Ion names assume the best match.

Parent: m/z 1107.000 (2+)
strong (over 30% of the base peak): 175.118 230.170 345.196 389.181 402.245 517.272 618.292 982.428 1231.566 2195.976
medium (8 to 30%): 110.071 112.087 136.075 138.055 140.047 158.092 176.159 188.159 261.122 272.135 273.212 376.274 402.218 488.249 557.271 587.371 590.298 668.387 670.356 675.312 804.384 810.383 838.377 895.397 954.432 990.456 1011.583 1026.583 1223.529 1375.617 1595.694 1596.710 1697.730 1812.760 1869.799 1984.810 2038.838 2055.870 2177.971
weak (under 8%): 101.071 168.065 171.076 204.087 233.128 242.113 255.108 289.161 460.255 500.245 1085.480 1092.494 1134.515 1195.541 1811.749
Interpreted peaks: 402.245 (y3), 230.170 (tag ion), 517.272 (y4), 175.118 (y1), 982.428 (b8), 345.196 (b1), 618.292 (b4), 1231.566 (y11), 675.312 (b5), 895.397 (b7), 272.135 (y2-NH3), 838.377 (b6), 810.383 (a6), 954.432 (a8), 590.298 (a4), 402.218 (b2), 1375.617 (y13), 1595.694 (y15), 158.092 (y1-NH3), 1223.529 (b11), 112.087 (Imm-R-NH3), 136.075 (Imm-Y), 804.384 (y7), 990.456 (y8), 1134.515 (y10), 1811.749 (b16), 289.161 (y2), 242.113 (int GSP), 500.245 (y4-NH3), 1195.541 (a11)
Peptide matches:
1. (tmt)-DGSEGYGSPGSWTADDLNR, 99%
Modifications: a TMT 6/10/11-plex tag on the N-terminus
Formula: C90[13C]4H138N25[15N]O36
Theoretical neutral mass: 2211.9872 Da
Intensity explained: 59%
Cleavages seen: 14 of 18
Species: Nematostella vectensis
Measured neutral mass: 2211.985 Da

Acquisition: Sample origin: Nematostella vectensis. Recorded for this sample: material: decellularized mesoglea (extracellular matrix). The proteins were cleaved with trypsin. Which instrument? Q Exactive.